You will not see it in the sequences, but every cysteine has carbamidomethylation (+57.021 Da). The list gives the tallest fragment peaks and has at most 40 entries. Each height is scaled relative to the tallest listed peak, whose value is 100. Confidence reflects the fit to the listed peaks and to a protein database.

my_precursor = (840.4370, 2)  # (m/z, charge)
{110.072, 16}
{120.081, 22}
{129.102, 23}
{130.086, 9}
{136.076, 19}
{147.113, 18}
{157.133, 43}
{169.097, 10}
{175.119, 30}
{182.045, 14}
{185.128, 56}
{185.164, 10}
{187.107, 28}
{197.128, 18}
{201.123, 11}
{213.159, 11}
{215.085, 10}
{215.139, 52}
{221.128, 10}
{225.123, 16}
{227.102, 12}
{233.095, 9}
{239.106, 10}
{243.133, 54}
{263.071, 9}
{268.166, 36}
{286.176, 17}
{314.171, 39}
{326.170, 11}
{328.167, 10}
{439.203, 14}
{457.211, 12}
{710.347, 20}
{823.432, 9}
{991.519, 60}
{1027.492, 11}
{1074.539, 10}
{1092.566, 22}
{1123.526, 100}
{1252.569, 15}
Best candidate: ELMTLTPAISNQYAK
Probability correct: 90%
Not ruled out: none close
Modifications: none
Formula: C74H122N18O24S
Theoretical neutral mass: 1678.8600 Da
Precursor error: -0.3 ppm
Share of listed intensity explained: 36%
Backbone bonds with an ion: 6 of 14
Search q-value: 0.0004
Precursor neutral mass: 1678.859 Da
Annotated peaks: 147.11 = y1, 710.35 = y6, 823.43 = y7, 991.52 = y9, 1092.57 = y10, 243.13 = b2, 129.10 = y1-H2O, 130.09 = y1-NH3, 201.12 = y2-NH3, 225.12 = b2-H2O, 457.21 = b4-H2O, 215.14 = a2, 136.08 = imm. Y

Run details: Species in the dataset: Spodoptera frugiperda and Trichoplusia ni. The peptides result from digestion with trypsin. Note that fragments of known charge are reported as if singly charged.